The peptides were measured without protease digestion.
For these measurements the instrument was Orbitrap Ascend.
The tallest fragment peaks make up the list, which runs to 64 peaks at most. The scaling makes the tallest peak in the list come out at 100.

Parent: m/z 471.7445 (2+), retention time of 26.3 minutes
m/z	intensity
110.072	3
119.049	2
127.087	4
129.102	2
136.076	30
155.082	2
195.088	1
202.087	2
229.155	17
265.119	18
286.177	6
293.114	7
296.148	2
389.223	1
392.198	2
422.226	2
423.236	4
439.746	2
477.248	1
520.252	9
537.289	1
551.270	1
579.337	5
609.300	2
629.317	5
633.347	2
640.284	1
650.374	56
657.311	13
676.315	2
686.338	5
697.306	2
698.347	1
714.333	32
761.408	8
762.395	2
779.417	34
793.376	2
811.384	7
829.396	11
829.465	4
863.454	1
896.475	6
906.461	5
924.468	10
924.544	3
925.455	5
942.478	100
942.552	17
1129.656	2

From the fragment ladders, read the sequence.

Precursor m/z 471.7445, charge 2+, neutral mass 941.474 Da.

The y ions, taken from the C-terminus, build up from water plus a proton (19.018):
y2 229.155: +210.137 = a gap (could be L/I + P, in either order)
y3 286.177: +57.022 = G
y4 423.236: +137.059 = H
y5 579.337: +156.101 = R
y6 650.374: +71.037 = A
y7 779.417: +129.043 = E
What is left from the last y ion to MH+: 163.06 = Y

b fragments, read from the N-terminus, starting with one proton (1.007):
b2 293.114: +292.107 = a gap (could be E + Y, in either order)
b4 520.252: +227.138 = a gap (could be A + R, or L/I + N, or Q + V, in either order)
b5 657.311: +137.059 = H
b6 714.333: +57.022 = G
b7 811.384: +97.051 = P
End of the b ladder to MH+ - H2O: 113.09 = L/I

The matching peptide is YEARHGPL; 941.472 Da is its calculated mass. Note that the steps do not separate L from I.

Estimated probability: 99%
Ions assigned: y2 = 229.155; y3 = 286.177; y4 = 423.236; y5 = 579.337; y6 = 650.374; y7 = 779.417; b2 = 293.114; b4 = 520.252; b5 = 657.311; b6 = 714.333; b7 = 811.384; y6-NH3 = 633.347; y7-H2O = 761.408; y7-NH3 = 762.395; b5-NH3 = 640.284; b6-NH3 = 697.306; b7-H2O = 793.376; a2 = 265.119; a5 = 629.317; a6 = 686.338; parent = 942.478; internal-GP-CO = 127.087; internal-GP = 155.082; internal-HG = 195.088; internal-ARHG = 422.226; immonium H = 110.072; immonium Y = 136.076